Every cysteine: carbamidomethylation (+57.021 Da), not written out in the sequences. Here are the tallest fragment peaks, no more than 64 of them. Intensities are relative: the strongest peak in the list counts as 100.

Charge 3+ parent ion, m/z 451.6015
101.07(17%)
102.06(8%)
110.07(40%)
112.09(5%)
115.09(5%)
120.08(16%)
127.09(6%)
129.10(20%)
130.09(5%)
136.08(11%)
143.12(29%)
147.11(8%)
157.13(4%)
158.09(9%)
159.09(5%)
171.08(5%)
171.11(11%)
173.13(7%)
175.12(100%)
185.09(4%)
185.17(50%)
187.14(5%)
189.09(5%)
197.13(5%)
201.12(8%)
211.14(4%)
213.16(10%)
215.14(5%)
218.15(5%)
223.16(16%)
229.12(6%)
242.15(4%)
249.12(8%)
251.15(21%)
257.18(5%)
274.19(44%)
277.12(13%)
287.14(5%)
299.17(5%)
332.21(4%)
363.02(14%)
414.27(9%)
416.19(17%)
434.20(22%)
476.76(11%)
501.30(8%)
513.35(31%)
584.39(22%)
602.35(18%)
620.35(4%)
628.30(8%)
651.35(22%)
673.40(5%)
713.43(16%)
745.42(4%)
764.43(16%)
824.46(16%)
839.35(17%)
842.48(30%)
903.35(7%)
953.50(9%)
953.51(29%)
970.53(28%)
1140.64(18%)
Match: IVGLQT[+27.9949]EAPLKR
Probability: 0.90
PTMs: formylation on T6
Molecular formula: C60H105N17O18
Theoretical neutral mass: 1351.7823 Da
Cleavages seen: 8 of 11
Observed mass: 1351.783 Da
Order taken from the database: G3-L4, P9-K11
Peak labels:
- y1, 175.12
- y4, 513.35
- y4++, 257.18
- y5, 584.39
- y6, 713.43
- y7, 842.48
- y8, 970.53
- y10, 1140.64
- y11++, 620.35
- b2, 213.16
- y1-NH3, 158.09
- y7-H2O, 824.46
- y8-NH3, 953.50
- y8-H2O++, 476.76
- a2, 185.17
- internal GLQ, 299.17
- imm Q, 101.07
- imm E, 102.06
- imm R-NH3, 112.09

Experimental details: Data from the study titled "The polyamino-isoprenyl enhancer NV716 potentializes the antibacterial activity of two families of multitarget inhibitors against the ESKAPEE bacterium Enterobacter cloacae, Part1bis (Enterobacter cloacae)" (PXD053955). The sample originates from Enterobacter cloacae. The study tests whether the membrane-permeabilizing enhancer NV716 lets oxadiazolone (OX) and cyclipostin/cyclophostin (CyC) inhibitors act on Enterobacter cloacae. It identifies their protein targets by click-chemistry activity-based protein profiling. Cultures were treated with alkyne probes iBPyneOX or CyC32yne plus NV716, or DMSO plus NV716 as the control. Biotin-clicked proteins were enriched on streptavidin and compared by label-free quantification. Cells treated overnight with probe plus NV716 were bead-lysed, clicked to desthiobiotin-PEG3-azide and enriched on streptavidin. Proteins ran briefly into a NuPAGE gel and were trypsin digested. LC-MS/MS ran on a Q Exactive Plus with HCD, label-free quantification. Experimental condition: strain: ATCC 23355; material: cell lysate; extract: streptavidin enrichment of click-labelled proteins. Protein digestion was performed with trypsin. Run on Q Exactive Plus. Multiply charged fragments may be listed at their singly charged m/z, since the data were charge-deconvoluted.